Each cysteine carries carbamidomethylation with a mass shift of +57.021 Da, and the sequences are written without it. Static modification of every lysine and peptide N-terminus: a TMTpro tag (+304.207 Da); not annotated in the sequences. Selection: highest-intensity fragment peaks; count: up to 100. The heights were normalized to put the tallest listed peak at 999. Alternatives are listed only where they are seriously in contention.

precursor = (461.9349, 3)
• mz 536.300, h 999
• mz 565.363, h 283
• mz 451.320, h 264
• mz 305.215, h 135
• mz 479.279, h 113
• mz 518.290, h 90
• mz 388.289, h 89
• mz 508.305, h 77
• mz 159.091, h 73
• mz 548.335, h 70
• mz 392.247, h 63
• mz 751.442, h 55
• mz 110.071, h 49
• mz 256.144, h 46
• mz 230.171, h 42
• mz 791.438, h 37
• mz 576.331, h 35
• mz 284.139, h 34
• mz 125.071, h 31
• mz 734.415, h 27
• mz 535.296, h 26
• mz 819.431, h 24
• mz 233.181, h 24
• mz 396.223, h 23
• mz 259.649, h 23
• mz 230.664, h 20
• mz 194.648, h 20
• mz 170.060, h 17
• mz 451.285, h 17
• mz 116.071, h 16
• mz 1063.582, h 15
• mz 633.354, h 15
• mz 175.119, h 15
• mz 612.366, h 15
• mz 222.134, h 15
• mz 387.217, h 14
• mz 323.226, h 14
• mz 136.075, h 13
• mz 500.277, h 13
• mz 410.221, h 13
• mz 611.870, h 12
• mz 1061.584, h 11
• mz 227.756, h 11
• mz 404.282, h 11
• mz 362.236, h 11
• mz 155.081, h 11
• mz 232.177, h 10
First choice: SSGPWNK [0.99]
PTMs: only the fixed ones; Monoisotopic mass: 1382.7803 Da; Error: +1.8 ppm; Intensity explained: 80%; Bonds covered: 6 of 6; Measured neutral mass: 1382.783 Da; Order not fixed by the main ion series: none
Peaks accounted for: 155.081 is GP internal, 159.091 is Imm-W, 256.144 is PW-CO internal, 284.139 is PW internal, 305.215 is whole tag, 392.247 is b1+, 451.285 is a2+, 451.320 is y1+, 479.279 is b2+, 508.305 is a3+, 518.290 is b3-H2O+, 536.300 is b3+, 548.335 is y2-NH3+, 565.363 is y2+, 633.354 is b4+, 734.415 is y3-NH3+, 751.442 is y3+, 791.438 is a5+, 819.431 is b5+

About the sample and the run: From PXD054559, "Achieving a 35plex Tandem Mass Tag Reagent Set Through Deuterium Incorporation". The sample under study is from Homo sapiens. The sample: material: cells. Digestion enzyme: trypsin. Method used for fragmentation: HCD.